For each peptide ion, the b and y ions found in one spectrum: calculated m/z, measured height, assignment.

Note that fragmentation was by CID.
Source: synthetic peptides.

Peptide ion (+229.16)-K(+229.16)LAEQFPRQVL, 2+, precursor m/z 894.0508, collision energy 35
mz:359.229 int:100 <y3>
mz:515.330 int:1500 <y4>
mz:587.428 int:4800 <b1>
mz:588.363 int:3301 <b6^2>
mz:612.383 int:4600 <y5>
mz:636.889 int:300 <b7^2>
mz:700.512 int:3601 <b2>
mz:714.940 int:9302 <b8^2>
mz:759.451 int:2200 <y6>
mz:771.549 int:3799 <b3>
mz:778.969 int:7002 <b9^2>
mz:828.503 int:10000 <b10^2>
mz:887.510 int:2700 <y7>
mz:900.592 int:5098 <b4>
mz:1016.552 int:1600 <y8>
mz:1028.651 int:4399 <b5>
mz:1087.589 int:3301 <y9>
mz:1175.719 int:6499 <b6>
mz:1200.674 int:5200 <y10>
mz:1272.772 int:300 <b7>
mz:1428.873 int:100 <b8>

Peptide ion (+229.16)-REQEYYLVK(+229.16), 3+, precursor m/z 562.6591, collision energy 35
mz:193.639 int:300 <b1^2>
mz:258.161 int:300 <b2^2>
mz:294.718 int:100 <y3^2>
mz:322.190 int:800 <b3^2>
mz:376.276 int:6201 <y1>
mz:386.271 int:4900 <b1>
mz:457.781 int:400 <y5^2>
mz:468.243 int:5200 <b5^2>
mz:475.344 int:10000 <y2>
mz:515.314 int:1899 <b2>
mz:522.302 int:700 <y6^2>
mz:549.775 int:9102 <b6^2>
mz:586.332 int:200 <y7^2>
mz:588.428 int:5400 <y3>
mz:606.317 int:5098 <b7^2>
mz:643.372 int:300 <b3>
mz:650.853 int:300 <y8^2>
mz:655.851 int:3501 <b8^2>
mz:751.492 int:3101 <y4>
mz:772.415 int:700 <b4>
mz:914.555 int:2000 <y5>
mz:935.478 int:1000 <b5>
mz:1098.542 int:900 <b6>
mz:1211.626 int:300 <b7>
mz:1310.694 int:300 <b8>

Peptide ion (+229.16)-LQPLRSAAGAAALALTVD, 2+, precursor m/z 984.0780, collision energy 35
mz:343.254 int:300 <b1>
mz:471.313 int:400 <b2>
mz:562.343 int:100 <b9^2>
mz:597.861 int:300 <b10^2>
mz:633.380 int:600 <b11^2>
mz:668.899 int:2300 <b12^2>
mz:700.399 int:100 <y15^2>
mz:702.403 int:100 <y7>
mz:725.441 int:3799 <b13^2>
mz:748.925 int:100 <y16^2>
mz:760.959 int:10000 <b14^2>
mz:773.440 int:100 <y8>
mz:812.954 int:300 <y17^2>
mz:817.501 int:5898 <b15^2>
mz:837.551 int:400 <b5>
mz:868.025 int:4600 <b16^2>
mz:901.499 int:200 <y10>
mz:917.559 int:1700 <b17^2>
mz:924.583 int:600 <b6>
mz:972.536 int:200 <y11>
mz:1066.657 int:300 <b8>
mz:1123.678 int:100 <b9>
mz:1194.716 int:300 <b10>
mz:1265.753 int:400 <b11>
mz:1286.706 int:200 <y14>
mz:1336.790 int:400 <b12>
mz:1449.874 int:500 <b13>
mz:1496.843 int:400 <y16>
mz:1520.911 int:400 <b14>
mz:1624.902 int:300 <y17>
mz:1633.995 int:300 <b15>

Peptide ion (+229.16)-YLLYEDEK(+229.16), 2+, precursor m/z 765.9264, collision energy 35
mz:376.276 int:2100 <y1>
mz:393.234 int:3799 <b1>
mz:505.318 int:8799 <y2>
mz:506.318 int:6899 <b2>
mz:619.402 int:4900 <b3>
mz:620.345 int:3799 <y3>
mz:749.388 int:2000 <y4>
mz:782.465 int:1801 <b4>
mz:911.508 int:2400 <b5>
mz:912.451 int:7202 <y5>
mz:1025.535 int:4800 <y6>
mz:1026.535 int:10000 <b6>
mz:1138.619 int:3301 <y7>
mz:1155.577 int:1300 <b7>

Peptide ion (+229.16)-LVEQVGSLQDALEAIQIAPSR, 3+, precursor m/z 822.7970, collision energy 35
mz:343.254 int:282 <b1>
mz:359.204 int:5492 <y3>
mz:430.241 int:3662 <y4>
mz:442.323 int:282 <b2>
mz:543.325 int:1127 <y5>
mz:549.319 int:423 <y10^2>
mz:571.365 int:423 <b3>
mz:642.351 int:282 <y12^2>
mz:671.383 int:1549 <y6>
mz:699.424 int:564 <b4>
mz:706.381 int:141 <y13^2>
mz:762.923 int:282 <y14^2>
mz:784.468 int:1127 <y7>
mz:798.492 int:1268 <b5>
mz:834.949 int:141 <y16^2>
mz:855.505 int:845 <y8>
mz:884.484 int:282 <y17^2>
mz:948.513 int:141 <y18^2>
mz:984.547 int:564 <y9>
mz:1055.630 int:10000 <b8>
mz:1062.568 int:282 <y20^2>
mz:1097.631 int:282 <y10>
mz:1183.688 int:282 <b9>
mz:1298.715 int:282 <b10>
mz:1369.752 int:141 <b11>
mz:1482.837 int:141 <b12>
mz:1796.000 int:141 <b15>

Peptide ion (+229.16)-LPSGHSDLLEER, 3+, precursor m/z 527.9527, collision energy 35
mz:175.119 int:900 <y1>
mz:304.162 int:6001 <y2>
mz:330.190 int:200 <y5^2>
mz:343.254 int:1600 <b1>
mz:361.213 int:4299 <b5^2>
mz:387.703 int:100 <y6^2>
mz:404.729 int:4199 <b6^2>
mz:431.219 int:200 <y7^2>
mz:433.204 int:1400 <y3>
mz:440.307 int:300 <b2>
mz:462.243 int:10000 <b7^2>
mz:499.749 int:1700 <y8^2>
mz:546.288 int:3000 <y4>
mz:571.775 int:100 <y10^2>
mz:575.327 int:2400 <b9^2>
mz:584.361 int:6401 <b4>
mz:620.302 int:1500 <y11^2>
mz:639.848 int:4099 <b10^2>
mz:659.372 int:3101 <y5>
mz:704.370 int:1801 <b11^2>
mz:721.419 int:400 <b5>
mz:774.399 int:3601 <y6>
mz:808.451 int:200 <b6>
mz:861.431 int:5601 <y7>

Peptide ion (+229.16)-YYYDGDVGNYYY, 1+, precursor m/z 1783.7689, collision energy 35
mz:556.297 int:700 <b2>
mz:719.360 int:900 <b3>
mz:834.387 int:9302 <b4>
mz:891.409 int:600 <b5>
mz:1006.436 int:10000 <b6>
mz:1105.504 int:3101 <b7>
mz:1162.525 int:1200 <b8>
mz:1276.568 int:3799 <b9>
mz:1391.543 int:200 <y11>
mz:1439.632 int:5298 <b10>
mz:1602.695 int:5400 <b11>

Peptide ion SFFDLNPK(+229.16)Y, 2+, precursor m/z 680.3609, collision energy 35
mz:235.108 int:200 <b2>
mz:375.721 int:200 <y4^2>
mz:382.176 int:200 <b3>
mz:489.777 int:300 <y6^2>
mz:497.203 int:500 <b4>
mz:539.339 int:400 <y2>
mz:563.311 int:1899 <y7^2>
mz:589.824 int:3701 <b8^2>
mz:610.287 int:2200 <b5>
mz:636.392 int:10000 <y3>
mz:724.330 int:3601 <b6>
mz:750.435 int:3899 <y4>
mz:821.383 int:200 <b7>
mz:863.519 int:500 <y5>
mz:978.546 int:600 <y6>
mz:1125.614 int:200 <y7>

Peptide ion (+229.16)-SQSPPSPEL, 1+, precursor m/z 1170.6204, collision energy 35
mz:358.197 int:400 <y3>
mz:445.261 int:1801 <b2>
mz:532.293 int:4700 <b3>
mz:542.282 int:400 <y5>
mz:629.346 int:400 <b4>
mz:639.335 int:10000 <y6>
mz:726.398 int:900 <b5>
mz:813.430 int:6802 <b6>
mz:854.425 int:200 <y8>
mz:910.483 int:200 <b7>
mz:1039.526 int:5200 <b8>

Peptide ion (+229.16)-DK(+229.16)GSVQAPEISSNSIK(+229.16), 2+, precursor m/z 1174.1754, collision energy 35
mz:345.197 int:200 <b1>
mz:376.276 int:1300 <y1>
mz:489.360 int:500 <y2>
mz:576.392 int:2200 <y3>
mz:602.343 int:200 <y9^2>
mz:685.888 int:200 <b9^2>
mz:690.435 int:500 <y4>
mz:701.891 int:100 <y11^2>
mz:702.455 int:600 <b2>
mz:742.430 int:400 <b10^2>
mz:759.477 int:500 <b3>
mz:777.467 int:1000 <y5>
mz:785.946 int:100 <b11^2>
mz:829.462 int:300 <b12^2>
mz:846.509 int:1100 <b4>
mz:864.499 int:2100 <y6>
mz:886.483 int:700 <b13^2>
mz:929.999 int:600 <b14^2>
mz:945.577 int:1500 <b5>
mz:977.583 int:1899 <y7>
mz:986.541 int:400 <b15^2>
mz:1002.081 int:10000 <y15^2>
mz:1073.635 int:4099 <b6>
mz:1106.625 int:200 <y8>
mz:1144.673 int:5200 <b7>
mz:1203.678 int:4800 <y9>
mz:1274.715 int:2100 <y10>
mz:1370.768 int:1700 <b9>
mz:1402.774 int:800 <y11>
mz:1483.852 int:1801 <b10>
mz:1501.842 int:500 <y12>
mz:1570.884 int:600 <b11>
mz:1588.874 int:300 <y13>
mz:1645.896 int:500 <y14>
mz:1657.916 int:300 <b12>
mz:1771.959 int:700 <b13>
mz:1858.991 int:300 <b14>
mz:1972.075 int:600 <b15>

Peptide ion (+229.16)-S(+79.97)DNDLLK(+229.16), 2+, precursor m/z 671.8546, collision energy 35
mz:359.239 int:800 <y4^2>
mz:376.276 int:7598 <y1>
mz:397.169 int:1300 <b1>
mz:416.260 int:200 <y5^2>
mz:473.774 int:1100 <y6^2>
mz:489.360 int:3601 <y2>
mz:512.195 int:3999 <b2>
mz:602.444 int:10000 <y3>
mz:626.238 int:1600 <b3>
mz:717.471 int:1400 <y4>
mz:741.265 int:6499 <b4>
mz:831.514 int:6001 <y5>
mz:854.349 int:1700 <b5>
mz:946.541 int:2300 <y6>
mz:967.434 int:2900 <b6>